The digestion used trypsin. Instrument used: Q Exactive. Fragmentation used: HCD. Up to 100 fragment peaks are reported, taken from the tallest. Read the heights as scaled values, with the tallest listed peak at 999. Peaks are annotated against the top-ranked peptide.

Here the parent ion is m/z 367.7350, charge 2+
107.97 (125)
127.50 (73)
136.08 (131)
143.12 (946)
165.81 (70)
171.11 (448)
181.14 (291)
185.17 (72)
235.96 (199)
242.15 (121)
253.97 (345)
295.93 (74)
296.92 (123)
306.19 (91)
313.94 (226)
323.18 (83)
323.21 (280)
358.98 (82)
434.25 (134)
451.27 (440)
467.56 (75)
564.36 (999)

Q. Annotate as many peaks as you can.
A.
  181.14 y1
  323.21 y3
  451.27 y4
  564.36 y5
  171.11 b2
  306.19 y3-NH3
  434.25 y4-NH3
  143.12 a2
  242.15 internal LQ

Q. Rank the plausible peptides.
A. AVLQAAR[Label:13C(6)] - very high, 98%

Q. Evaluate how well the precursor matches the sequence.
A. The mass error is +1.7 ppm, as the calculated m/z is 367.7344.

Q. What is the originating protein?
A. Zinc finger and BTB domain-containing protein 7B (ZBTB7B, O15156), residues 120 to 126 (shared; other genes: 1).